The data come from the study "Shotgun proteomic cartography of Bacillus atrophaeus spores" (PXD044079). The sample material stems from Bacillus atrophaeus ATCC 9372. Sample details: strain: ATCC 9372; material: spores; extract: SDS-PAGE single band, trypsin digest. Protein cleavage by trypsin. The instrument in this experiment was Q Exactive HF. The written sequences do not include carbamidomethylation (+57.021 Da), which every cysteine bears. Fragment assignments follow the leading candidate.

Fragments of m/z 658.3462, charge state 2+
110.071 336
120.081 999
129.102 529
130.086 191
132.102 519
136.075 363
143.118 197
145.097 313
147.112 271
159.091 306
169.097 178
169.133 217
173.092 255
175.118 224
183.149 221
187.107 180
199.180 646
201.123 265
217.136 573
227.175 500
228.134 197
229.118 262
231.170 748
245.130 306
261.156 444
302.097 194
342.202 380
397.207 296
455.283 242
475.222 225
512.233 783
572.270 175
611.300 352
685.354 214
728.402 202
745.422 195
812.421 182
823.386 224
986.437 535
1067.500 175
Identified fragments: 132.102 is y1 +L, 231.170 is y2 +V, 245.130 is b2 +IM, 475.222 is b4 +ET, 572.270 is b5 +P, 685.354 is b6 +I, 986.437 is b9 +ADD, 1067.500 is b10-H2O, 217.136 is a2, 302.097 is internal ADD, 397.207 is internal PIAD, 512.233 is internal PIADD, 611.300 is internal PIADDV
Shortlist: {"IMETPIADDVVL": 0.99}
Mods: none; Formula: C58H98N12O20S; Error: +2.8 ppm; Protein match: asparaginase (BATR1942_10075, A0ABM5LYI0); Location: 317-328; Neutral mass: 1314.678 Da; Residues whose order the peaks leave open: I1-M2, E3-T4, A7-D9